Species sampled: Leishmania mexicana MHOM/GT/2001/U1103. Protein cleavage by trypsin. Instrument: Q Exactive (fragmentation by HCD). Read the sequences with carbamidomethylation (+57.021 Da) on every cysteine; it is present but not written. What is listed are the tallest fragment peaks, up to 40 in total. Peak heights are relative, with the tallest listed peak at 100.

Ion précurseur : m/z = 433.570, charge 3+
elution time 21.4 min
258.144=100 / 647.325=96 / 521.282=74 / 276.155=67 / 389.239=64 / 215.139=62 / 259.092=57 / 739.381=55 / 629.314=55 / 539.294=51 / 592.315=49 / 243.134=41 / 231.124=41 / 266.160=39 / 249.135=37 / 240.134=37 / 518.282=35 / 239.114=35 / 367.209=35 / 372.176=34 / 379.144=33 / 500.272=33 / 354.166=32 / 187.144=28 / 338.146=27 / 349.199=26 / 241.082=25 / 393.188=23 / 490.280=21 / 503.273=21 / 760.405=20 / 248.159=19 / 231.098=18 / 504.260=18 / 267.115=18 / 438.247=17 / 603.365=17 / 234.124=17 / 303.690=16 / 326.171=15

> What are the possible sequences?
KHTATIEELEK - 99%

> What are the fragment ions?
* 187.144 = int(TI-CO)
* 215.139 = int(TI)
* 231.098 = int(EE-CO)
* 239.114 = int(HT)
* 241.082 = int(EE-H2O)
* 243.134 = int(IE)
* 249.135 = b(2)-NH3
* 258.144 = y(2)-H2O
* 259.092 = int(EE)
* 266.160 = b(2)
* 276.155 = y(2)
* 349.199 = b(3)-H2O
* 354.166 = int(IEE-H2O)
* 367.209 = b(3)
* 372.176 = int(IEE)
* 389.239 = y(3)
* 438.247 = b(4)
* 500.272 = y(4)-H2O
* 503.273 = b(9)-H2O^2
* 518.282 = y(4)
* 521.282 = b(5)-H2O
* 539.294 = b(5)
* 629.314 = y(5)-H2O
* 647.325 = y(5)
* 760.405 = y(6)

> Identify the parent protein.
Uncharacterized protein (LMXM_08_1100, E9AMI0), residues 65 to 75.

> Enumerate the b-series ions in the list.
b2, b3, b4 and b5.